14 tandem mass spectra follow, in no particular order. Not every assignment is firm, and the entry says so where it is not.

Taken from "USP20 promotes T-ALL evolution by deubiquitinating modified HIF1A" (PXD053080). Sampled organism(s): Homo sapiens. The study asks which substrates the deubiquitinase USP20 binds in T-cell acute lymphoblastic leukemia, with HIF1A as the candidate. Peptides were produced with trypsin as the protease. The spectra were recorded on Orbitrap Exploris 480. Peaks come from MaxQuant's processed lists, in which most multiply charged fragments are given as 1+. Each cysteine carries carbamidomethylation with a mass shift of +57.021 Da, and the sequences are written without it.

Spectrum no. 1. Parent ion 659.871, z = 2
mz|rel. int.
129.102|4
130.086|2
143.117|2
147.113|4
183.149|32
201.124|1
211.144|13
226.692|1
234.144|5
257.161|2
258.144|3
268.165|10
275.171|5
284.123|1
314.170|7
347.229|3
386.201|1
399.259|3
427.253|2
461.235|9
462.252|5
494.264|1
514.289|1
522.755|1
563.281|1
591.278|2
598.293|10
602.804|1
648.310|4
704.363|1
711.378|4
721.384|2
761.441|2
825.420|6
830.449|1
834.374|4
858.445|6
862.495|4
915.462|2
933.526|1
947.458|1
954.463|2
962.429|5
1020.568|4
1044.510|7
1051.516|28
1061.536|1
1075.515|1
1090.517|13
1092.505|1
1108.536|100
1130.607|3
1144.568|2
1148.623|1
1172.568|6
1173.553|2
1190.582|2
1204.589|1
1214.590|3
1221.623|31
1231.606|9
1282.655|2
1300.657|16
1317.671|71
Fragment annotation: 761.441: y7; 862.495: y8 +T; 933.526: y9 +A; 1020.568: y10 +S; 1148.623: y11 +Q; 386.201: b4; 1130.607: y11-H2O; 143.117: a2
Top candidate: AVQSATTTLSALR, 0.70

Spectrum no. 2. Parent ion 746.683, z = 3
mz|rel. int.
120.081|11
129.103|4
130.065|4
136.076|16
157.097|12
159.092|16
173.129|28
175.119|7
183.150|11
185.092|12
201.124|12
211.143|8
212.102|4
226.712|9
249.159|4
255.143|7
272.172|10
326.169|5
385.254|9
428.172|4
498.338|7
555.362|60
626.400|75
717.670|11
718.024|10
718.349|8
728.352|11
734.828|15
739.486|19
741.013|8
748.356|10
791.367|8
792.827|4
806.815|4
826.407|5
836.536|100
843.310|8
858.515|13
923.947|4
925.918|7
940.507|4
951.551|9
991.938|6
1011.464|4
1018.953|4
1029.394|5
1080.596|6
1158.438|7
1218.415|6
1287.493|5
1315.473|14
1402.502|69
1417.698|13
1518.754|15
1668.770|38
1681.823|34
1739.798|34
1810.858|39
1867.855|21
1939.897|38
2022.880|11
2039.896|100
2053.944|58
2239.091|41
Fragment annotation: 175.119: y1 +R; 272.172: y2 +P; 385.254: y3 +I; 498.338: y4 +I; 555.362: y5 +G; 626.400: y6 +A; 739.486: y7 +L; 836.536: y8 +P; 951.551: y9 +D; 1080.596: y10 +E; 1417.698: y12 +WE[+21.9819]; 1518.754: y13 +T; 1681.823: y14 +Y; 1810.858: y15 +E; 1939.897: y16 +E; 2053.944: y17 +N; 717.670: y18³⁺ +P; 185.092: b2 +SP; 428.172: b4 +NE; 1158.438: b9; 1287.493: b10 +E; 1402.502: b11 +D; 255.143: y2-NH3; 1018.953: y17-NH3²⁺; 157.097: a2; 741.013: prec-NH3³⁺; 183.150: int. PL-CO; 211.143: int. PL; 212.102: int. PN; 326.169: int. DPL; 136.076: imm. Y; 159.092: imm. W
Top candidate: SPNEEYTWEEDPLAGIIPR + a sodium ion in place of a proton (+21.982 Da) (site open), 0.90
Source protein: Kinesin-like protein KIF11 (KIF11, P52732)
Organism: Homo sapiens

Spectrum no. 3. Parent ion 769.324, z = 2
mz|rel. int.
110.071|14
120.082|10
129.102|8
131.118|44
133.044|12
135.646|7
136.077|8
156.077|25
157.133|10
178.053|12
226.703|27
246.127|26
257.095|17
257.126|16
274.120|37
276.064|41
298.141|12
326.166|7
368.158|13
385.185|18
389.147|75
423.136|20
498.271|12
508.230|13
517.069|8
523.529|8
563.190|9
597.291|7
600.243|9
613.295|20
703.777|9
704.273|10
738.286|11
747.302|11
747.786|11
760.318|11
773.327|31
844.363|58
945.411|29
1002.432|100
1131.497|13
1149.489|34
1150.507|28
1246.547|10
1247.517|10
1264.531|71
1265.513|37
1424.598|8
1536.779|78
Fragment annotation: 156.077: y1 +H; 257.126: y2 +T; 385.185: y3 +Q; 498.271: y4 +I; 613.295: y5 +D; 773.327: y6 +C; 844.363: y7 +A; 945.411: y8 +T; 1002.432: y9 +G; 1149.489: y10 +F; 1264.531: y11 +D; 274.120: b2 +IC; 389.147: b3 +D; 368.158: y3-NH3; 1131.497: y10-H2O; 1247.517: y11-NH3; 703.777: y12-H2O²⁺; 704.273: y12-NH3²⁺; 246.127: a2; 760.318: prec-H2O²⁺; 276.064: int. CD; 423.136: int. CDF; 110.071: imm. H; 120.082: imm. F; 133.044: imm. C(cam)
Top candidate: ICDFGTACDIQTH, 0.99
Chemical formula: C63H96N18O23S2
Calculated mass: 1536.6337 Da
Source protein: Mitogen-activated protein kinase kinase kinase 7 (MAP3K7, O43318)
Organism: Homo sapiens
Peptide ends: one end was not made by the enzyme
Order not shown by the fragments: I1-C2

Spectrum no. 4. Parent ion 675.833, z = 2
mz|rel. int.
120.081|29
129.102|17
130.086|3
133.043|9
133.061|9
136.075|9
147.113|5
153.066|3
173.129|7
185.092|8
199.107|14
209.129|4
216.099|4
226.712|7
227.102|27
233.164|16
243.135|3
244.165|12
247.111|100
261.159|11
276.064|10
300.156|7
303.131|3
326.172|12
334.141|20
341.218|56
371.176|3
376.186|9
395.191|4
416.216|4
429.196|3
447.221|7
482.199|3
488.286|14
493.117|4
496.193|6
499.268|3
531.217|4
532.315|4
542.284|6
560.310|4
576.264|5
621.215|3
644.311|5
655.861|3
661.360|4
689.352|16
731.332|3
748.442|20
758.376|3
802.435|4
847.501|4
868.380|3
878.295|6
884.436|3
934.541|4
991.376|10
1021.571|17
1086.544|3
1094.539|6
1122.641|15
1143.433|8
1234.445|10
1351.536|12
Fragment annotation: 247.111: y2 +PM; 334.141: y3 +S; 261.159: b2 +FL; 376.186: b3 +D; 447.221: b4 +A; 560.310: b5 +L; 689.352: b6 +E; 802.435: b7 +L; 531.217: y5-H2O; 644.311: y6-H2O; 1086.544: b10-H2O; 233.164: a2; 532.315: a5; 661.360: a6; 300.156: int. LDA; 303.131: int. SQS; 416.216: int. LSQS; 429.196: int. DALE; 120.081: imm. F
Top candidate: FLDALELSQSPM, 0.99
Chemical formula: C60H95N13O20S
Calculated mass: 1349.6537 Da
Source protein: DNA-dependent protein kinase catalytic subunit (PRKDC, P78527)
Organism: Homo sapiens
Peptide ends: one end was not made by the enzyme
Order not shown by the fragments: F1-L2, S8-Q9, P11-M12

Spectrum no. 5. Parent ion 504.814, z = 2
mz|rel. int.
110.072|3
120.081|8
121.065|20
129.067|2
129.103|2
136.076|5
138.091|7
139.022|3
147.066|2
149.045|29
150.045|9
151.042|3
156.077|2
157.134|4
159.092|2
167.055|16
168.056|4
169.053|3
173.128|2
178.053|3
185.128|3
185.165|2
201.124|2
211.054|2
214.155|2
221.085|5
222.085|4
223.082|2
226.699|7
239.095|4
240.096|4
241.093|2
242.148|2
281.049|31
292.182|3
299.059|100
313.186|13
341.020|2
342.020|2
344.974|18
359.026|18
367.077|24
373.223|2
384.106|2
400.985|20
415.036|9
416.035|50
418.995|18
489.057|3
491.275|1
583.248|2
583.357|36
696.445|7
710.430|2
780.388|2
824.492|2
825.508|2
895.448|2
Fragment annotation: 373.223: y3 +PTR; 583.357: y5 +PL; 292.182: y5²⁺; 696.445: y6 +I; 824.492: y7 +Q; 185.128: b2 +AL; 313.186: b3 +Q; 157.134: a2
Top candidate: ALQIPLPTR, 0.35

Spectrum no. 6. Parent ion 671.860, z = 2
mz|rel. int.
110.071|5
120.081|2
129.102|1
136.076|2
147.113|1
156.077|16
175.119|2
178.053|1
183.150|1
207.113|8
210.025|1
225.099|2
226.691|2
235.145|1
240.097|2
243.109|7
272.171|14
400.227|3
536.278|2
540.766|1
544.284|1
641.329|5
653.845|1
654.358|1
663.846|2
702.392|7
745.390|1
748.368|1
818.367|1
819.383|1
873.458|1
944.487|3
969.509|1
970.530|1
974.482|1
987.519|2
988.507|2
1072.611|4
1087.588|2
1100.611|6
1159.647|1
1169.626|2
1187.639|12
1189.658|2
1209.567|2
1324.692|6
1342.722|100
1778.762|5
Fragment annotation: 156.077: y1 +H; 243.109: y2 +S; 641.329: y6; 702.392: b6; 400.227: b7²⁺ +P; 987.519: b9 +TS; 1100.611: b10 +L; 1187.639: b11 +S; 225.099: y2-H2O; 536.278: y10-H2O²⁺; 969.509: b9-H2O; 1169.626: b11-H2O; 1072.611: a10; 1159.647: a11; 110.071: imm. H; 136.076: imm. Y
Top candidate: RPSYVVPTSLSH, 0.90
Chemical formula: C60H95N17O18
Calculated mass: 1341.7041 Da
Source protein: Ubiquitin carboxyl-terminal hydrolase 20 (USP20, Q9Y2K6)
Organism: Homo sapiens
Peptide ends: one end was not made by the enzyme
Order not shown by the fragments: R1-V6, T8-S9

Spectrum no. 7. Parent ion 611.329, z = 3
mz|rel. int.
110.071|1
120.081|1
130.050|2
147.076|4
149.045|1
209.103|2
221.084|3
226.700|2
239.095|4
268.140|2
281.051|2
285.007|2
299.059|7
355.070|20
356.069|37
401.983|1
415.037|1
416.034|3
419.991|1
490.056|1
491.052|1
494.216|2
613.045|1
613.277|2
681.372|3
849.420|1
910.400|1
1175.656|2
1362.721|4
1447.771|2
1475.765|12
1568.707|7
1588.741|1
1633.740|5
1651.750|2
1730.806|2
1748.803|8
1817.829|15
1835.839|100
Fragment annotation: 147.076: y1 +Q; 209.103: b2 +HA; 1175.656: b10; 1475.765: b13 +GEN; 130.050: y1-NH3; 1447.771: a13; 110.071: imm. H; 120.081: imm. F
Top candidate: HAFEIIHLLTGENPLQ, 0.85
Chemical formula: C84H130N22O24
Calculated mass: 1830.9628 Da
Source protein: Small ribosomal subunit protein uS7 (RPS5, P46782)
Organism: Homo sapiens
Peptide ends: one end was not made by the enzyme
Order not shown by the fragments: H1-A2, F3-T10, G11-N13, P14-L15

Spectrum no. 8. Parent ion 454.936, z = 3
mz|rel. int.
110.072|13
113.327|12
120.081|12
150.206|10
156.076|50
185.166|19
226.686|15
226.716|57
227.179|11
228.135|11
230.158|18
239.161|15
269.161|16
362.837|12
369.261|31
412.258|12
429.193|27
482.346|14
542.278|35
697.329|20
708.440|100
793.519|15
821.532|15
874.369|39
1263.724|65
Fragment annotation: 156.076: y1 +H; 269.161: y2 +I; 429.193: y3 +C; 542.278: y4 +L; 1263.724: y10; 369.261: b3 +VLR; 482.346: b4 +L; 708.440: b6 +PE; 821.532: b7 +I; 185.166: a2; 110.072: imm. H
Top candidate: VLRLPEILCIH, 0.99
Chemical formula: C62H107N17O15S
Calculated mass: 1361.7853 Da
Source protein: Ubiquitin carboxyl-terminal hydrolase 20 (USP20, Q9Y2K6)
Organism: Homo sapiens
Peptide ends: one end was not made by the enzyme
Order not shown by the fragments: L2-R3, P5-E6

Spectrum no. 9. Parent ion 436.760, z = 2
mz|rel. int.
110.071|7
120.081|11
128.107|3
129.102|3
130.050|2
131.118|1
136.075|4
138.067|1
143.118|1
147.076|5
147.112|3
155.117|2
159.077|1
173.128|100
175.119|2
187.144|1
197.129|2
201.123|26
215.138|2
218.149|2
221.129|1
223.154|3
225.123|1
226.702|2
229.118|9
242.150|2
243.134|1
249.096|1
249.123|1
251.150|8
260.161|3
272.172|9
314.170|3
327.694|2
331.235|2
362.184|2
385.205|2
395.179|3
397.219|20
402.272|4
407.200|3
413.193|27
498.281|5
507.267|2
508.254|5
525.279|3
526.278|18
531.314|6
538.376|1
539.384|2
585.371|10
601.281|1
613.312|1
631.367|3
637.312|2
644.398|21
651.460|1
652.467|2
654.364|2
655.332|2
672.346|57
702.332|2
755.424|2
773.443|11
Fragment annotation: 147.112: y1 +K; 218.149: y2 +A; 331.235: y3 +L; 402.272: y4 +A; 531.314: y5 +E; 644.398: y6 +I; 773.443: y7 +E; 229.118: b2 +VE; 129.102: y1-H2O; 755.424: y7-H2O; 201.123: a2
Top candidate: VEIEALAK, 0.99
Chemical formula: C39H69N9O13
Calculated mass: 871.5015 Da
Source protein: Ubiquitin carboxyl-terminal hydrolase 20 (USP20, Q9Y2K6)
Organism: Homo sapiens
Peptide ends: one end was not made by the enzyme
Order not shown by the fragments: none

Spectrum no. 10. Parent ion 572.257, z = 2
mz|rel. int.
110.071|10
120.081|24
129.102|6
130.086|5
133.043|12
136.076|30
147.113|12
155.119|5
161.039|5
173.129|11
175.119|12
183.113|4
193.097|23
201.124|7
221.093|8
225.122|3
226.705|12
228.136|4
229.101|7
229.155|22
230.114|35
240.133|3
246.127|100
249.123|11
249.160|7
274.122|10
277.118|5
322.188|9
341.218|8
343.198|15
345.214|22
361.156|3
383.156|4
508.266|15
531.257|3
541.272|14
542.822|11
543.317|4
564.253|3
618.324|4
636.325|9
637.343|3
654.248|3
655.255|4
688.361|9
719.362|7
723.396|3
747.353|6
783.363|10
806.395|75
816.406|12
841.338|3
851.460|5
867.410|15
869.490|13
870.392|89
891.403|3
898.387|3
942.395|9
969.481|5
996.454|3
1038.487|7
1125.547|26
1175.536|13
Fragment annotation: 175.119: y1 +R; 322.188: y2 +F; 508.266: y3 +W; 636.325: y4 +Q; 783.363: y5 +M[+15.9949]; 870.392: y6 +S; 274.122: b2 +CI; 361.156: b3 +S; 719.362: y5-CH4SO; 806.395: y6-CH4SO; 133.043: a1; 246.127: a2; 120.081: imm. F
Top candidate: CISM[+15.9949]QWFR, 0.99
Chemical formula: C50H74N14O13S2
Calculated mass: 1142.5001 Da
Peptide ends: one end was not made by the enzyme
Order not shown by the fragments: C1-I2

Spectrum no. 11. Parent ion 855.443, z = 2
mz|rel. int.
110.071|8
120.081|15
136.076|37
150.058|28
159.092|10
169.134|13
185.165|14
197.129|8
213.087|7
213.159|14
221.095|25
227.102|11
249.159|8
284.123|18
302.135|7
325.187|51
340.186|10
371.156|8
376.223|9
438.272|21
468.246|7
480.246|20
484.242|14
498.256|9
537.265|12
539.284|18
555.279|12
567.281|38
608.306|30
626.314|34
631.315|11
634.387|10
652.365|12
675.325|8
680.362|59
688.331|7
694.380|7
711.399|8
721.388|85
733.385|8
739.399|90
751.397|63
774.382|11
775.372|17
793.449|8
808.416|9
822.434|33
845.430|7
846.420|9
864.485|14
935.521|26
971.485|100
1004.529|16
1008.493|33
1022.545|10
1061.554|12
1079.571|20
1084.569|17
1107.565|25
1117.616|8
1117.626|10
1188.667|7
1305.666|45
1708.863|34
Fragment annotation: 150.058: y1 +M; 221.095: y2 +A; 631.315: y6; 688.331: y7 +G; 775.372: y8 +S; 971.485: y10 +PV; 1084.569: y11 +L; 302.135: b3 +ETA; 498.256: b5 +PV; 626.314: b6 +Q; 739.399: b7 +L; 935.521: b9 +PV; 1022.545: b10 +S; 1079.571: b11 +G; 1305.666: b13 +PE; 213.087: b2-H2O; 284.123: b3-H2O; 480.246: b5-H2O; 608.306: b6-H2O; 721.388: b7-H2O; 1061.554: b11-H2O; 711.399: a7; 169.134: int. PV-CO; 197.129: int. PV; 227.102: int. PE; 325.187: int. PVQ; 340.186: int. PEL; 371.156: int. SGPE; 438.272: int. PVQL
Top candidate: ETAPVQLPVSGPELAAM, 0.99
Chemical formula: C75H124N18O25S
Calculated mass: 1708.8706 Da
Peptide ends: one end was not made by the enzyme
Order not shown by the fragments: E1-A3, P4-V5, P8-V9, P12-E13, L14-A15

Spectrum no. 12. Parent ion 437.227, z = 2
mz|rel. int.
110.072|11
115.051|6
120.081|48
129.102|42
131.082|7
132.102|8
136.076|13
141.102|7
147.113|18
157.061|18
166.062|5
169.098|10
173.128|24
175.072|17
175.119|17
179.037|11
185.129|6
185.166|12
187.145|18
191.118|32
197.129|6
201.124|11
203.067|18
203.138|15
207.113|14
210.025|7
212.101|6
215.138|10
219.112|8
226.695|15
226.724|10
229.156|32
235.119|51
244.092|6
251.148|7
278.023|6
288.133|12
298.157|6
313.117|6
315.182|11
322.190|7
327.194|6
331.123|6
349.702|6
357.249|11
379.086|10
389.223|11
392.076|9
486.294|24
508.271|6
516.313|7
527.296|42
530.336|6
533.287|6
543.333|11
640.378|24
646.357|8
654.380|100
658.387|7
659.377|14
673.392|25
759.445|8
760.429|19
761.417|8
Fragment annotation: 132.102: y1 +L; 229.156: y2 +P; 357.249: y3 +K; 543.333: y4 +W; 203.067: b2 +SD; 331.123: b3 +Q; 313.117: b3-H2O; 175.072: a2
Top candidate: SDQWKPL, 0.65

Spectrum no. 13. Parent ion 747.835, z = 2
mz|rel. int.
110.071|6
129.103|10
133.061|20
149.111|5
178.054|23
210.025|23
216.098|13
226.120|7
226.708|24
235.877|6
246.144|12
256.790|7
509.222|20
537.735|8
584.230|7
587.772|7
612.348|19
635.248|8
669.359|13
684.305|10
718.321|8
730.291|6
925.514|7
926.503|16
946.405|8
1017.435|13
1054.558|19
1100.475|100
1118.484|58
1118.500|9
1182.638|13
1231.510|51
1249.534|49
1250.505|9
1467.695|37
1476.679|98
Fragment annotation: 133.061: y1 +N; 246.144: y2 +L; 635.248: b6; 946.405: b9 +PDV; 1017.435: b10 +A; 509.222: b10²⁺; 1118.484: b11 +T; 1249.534: b12 +M; 1100.475: b11-H2O; 1231.510: b12-H2O; 110.071: imm. H
Top candidate: TSGHDHPDVATMLN, 0.90
Chemical formula: C61H95N19O23S
Calculated mass: 1493.6569 Da
Peptide ends: one end was not made by the enzyme
Order not shown by the fragments: T1-H6, P7-V9

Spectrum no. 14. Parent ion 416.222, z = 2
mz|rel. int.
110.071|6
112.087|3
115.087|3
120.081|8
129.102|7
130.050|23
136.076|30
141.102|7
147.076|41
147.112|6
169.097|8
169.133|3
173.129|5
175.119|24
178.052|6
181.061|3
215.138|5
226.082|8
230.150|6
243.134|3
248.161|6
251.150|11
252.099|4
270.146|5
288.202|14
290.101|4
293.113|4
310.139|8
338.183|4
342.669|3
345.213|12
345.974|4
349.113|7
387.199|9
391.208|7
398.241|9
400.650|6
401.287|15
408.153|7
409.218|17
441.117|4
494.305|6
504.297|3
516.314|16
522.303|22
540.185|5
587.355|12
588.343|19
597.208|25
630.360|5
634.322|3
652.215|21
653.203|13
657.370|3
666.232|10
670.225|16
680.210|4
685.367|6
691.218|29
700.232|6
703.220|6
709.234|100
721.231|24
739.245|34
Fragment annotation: 147.076: y1 +Q; 310.139: y2 +Y; 251.150: b2 +LH; 338.183: b3 +S; 409.218: b4 +A; 522.303: b5 +I; 685.367: b6 +Y; 130.050: y1-NH3; 293.113: y2-NH3; 391.208: b4-H2O; 504.297: b5-H2O; 494.305: a5; 657.370: a6; 110.071: imm. H; 136.076: imm. Y
Top candidate: LHSAIYQ, 0.95
Chemical formula: C38H58N10O11
Calculated mass: 830.4287 Da
Source protein: Ubiquitin carboxyl-terminal hydrolase 20 (USP20, Q9Y2K6)
Organism: Homo sapiens
Peptide ends: one end was not made by the enzyme
Order not shown by the fragments: L1-H2